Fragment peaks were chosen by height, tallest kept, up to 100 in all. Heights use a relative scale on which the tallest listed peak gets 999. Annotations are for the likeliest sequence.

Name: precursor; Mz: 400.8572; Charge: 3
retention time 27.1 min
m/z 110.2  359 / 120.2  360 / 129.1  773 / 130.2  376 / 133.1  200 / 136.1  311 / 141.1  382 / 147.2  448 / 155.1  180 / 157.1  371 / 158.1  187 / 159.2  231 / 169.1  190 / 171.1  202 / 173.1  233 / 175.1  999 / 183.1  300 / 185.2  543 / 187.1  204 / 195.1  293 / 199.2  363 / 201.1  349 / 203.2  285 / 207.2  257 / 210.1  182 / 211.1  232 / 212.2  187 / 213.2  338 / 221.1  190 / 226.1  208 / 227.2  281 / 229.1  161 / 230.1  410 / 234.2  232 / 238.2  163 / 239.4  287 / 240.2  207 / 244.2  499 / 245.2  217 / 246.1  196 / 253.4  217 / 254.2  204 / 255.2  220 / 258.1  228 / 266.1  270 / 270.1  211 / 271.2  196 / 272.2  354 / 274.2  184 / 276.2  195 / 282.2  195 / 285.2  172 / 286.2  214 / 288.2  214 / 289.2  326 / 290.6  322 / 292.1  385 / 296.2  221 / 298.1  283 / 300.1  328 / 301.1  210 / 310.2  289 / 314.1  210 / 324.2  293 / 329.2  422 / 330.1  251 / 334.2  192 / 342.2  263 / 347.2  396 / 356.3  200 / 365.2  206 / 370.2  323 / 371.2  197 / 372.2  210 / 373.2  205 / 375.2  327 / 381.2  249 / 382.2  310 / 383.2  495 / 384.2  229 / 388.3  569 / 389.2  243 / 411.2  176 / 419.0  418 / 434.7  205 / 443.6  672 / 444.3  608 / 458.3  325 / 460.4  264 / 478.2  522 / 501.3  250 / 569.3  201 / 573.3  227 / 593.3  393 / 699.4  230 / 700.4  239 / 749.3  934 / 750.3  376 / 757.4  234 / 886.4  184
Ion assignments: 175.1 (y(1) +R) | 288.2 (y(2) +I) | 375.2 (y(3) +S) | 478.2 (y(4) +C) | 593.3 (y(5) +D) | 749.3 (y(7) +GV) | 886.4 (y(8) +H) | 443.6 (y(8)^2+) | 129.1 (b(2) +AG) | 255.2 (b(5)^2+ +WHG) | 157.1 (y(1)-H2O) | 270.1 (y(2)-H2O) | 110.2 (immonium H) | 159.2 (immonium W) | 750.3 (y(7) iso1)
Possible peptides: {"AGWHGVDCSIR": "99%"}
Mods: none; Matched intensity: 23%; Bonds covered: 9 of 10; From protein: Multiple epidermal growth factor-like domains protein 10 (MEGF10, Q96KG7); Position in protein: 475-485; Species: Homo sapiens; Precursor neutral mass: 1199.550 Da

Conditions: The sample comes from Homo sapiens. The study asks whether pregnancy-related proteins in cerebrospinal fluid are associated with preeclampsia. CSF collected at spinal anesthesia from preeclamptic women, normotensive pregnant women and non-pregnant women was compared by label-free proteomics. CSF (1 mL) taken before anesthetic administration, centrifuged within one hour, stored at -80 °C; label-free LC-MS/MS on an Orbitrap Fusion Lumos. Sample details: material: cerebrospinal fluid. Proteins were cut into peptides with trypsin. The mass spectrometer used was Orbitrap Fusion Lumos, with HCD as the fragmentation method. Fragment masses are of low resolution, good to about 0.5 m/z.